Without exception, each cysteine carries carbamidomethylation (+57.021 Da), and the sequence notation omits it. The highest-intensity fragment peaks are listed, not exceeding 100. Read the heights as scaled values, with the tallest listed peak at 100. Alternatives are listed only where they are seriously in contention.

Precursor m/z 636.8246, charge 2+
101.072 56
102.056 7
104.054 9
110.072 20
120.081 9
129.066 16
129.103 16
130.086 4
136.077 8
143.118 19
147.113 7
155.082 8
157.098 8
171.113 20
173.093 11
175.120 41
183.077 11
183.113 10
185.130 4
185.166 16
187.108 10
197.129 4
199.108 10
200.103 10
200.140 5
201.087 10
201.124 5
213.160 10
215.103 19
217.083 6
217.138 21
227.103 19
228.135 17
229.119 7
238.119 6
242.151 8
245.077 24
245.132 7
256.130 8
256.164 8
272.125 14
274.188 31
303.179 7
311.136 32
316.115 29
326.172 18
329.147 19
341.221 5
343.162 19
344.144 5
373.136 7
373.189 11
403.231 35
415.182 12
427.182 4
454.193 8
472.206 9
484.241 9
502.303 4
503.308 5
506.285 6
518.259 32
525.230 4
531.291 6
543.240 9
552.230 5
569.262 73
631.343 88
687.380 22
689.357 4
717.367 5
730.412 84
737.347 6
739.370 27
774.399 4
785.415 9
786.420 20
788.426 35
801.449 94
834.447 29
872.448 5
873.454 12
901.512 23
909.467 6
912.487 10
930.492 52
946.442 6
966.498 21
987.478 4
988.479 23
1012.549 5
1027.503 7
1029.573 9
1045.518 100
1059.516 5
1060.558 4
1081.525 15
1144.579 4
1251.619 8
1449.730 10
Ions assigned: 175.120 is y(1), 274.188 is y(2), 403.231 is y(3), 518.259 is y(4), 631.343 is y(5), 730.412 is y(6), 801.449 is y(7), 930.492 is y(8), 1045.518 is y(9), 1144.579 is y(10), 129.066 is b(2), 228.135 is b(3), 343.162 is b(4), 472.206 is b(5), 543.240 is b(6), 912.487 is y(8)-H2O, 1027.503 is y(9)-H2O, 454.193 is b(5)-H2O, 525.230 is b(6)-H2O, 101.072 is a(2), 200.140 is a(3), 129.103 is int GV-CO, 143.118 is int AV-CO, 157.098 is int GV, 171.113 is int AV, 173.093 is int EA-CO, 183.077 is int EA-H2O, 185.166 is int VL-CO, 187.108 is int VD-CO, 201.087 is int EA, 201.124 is int LD-CO, 213.160 is int VL, 215.103 is int VD, 217.083 is int DE-CO, 229.119 is int LD, 245.077 is int DE, 272.125 is int GVD, 316.115 is int DEA, 344.144 is int VDE, 415.182 is int VDEA, 102.056 is immonium E
Peptide matches:
1. AGVDEAVLDEVR (0.99)
Calculated mass: 1271.6357 Da | Precursor error: -0.9 ppm | Matched intensity: 58% | Protein: Serine-protein kinase RsbW (rsbW2, A0ABY3Z1J7) | Position in protein: 29-40 | Observed mass: 1271.635 Da | Order not shown by the fragments: A1-G2

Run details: The sample was taken from Streptomyces rimosus subsp. rimosus. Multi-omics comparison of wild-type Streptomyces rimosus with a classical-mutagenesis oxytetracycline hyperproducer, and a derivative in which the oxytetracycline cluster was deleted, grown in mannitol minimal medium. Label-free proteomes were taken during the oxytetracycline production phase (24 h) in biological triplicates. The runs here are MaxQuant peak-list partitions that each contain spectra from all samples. Sample conditions: material: cells. Peptides were produced with trypsin as the protease. The spectra were recorded on Q Exactive HF. These are deconvoluted peaks, so an ion of higher charge, the precursor included, can appear at its 1+ m/z.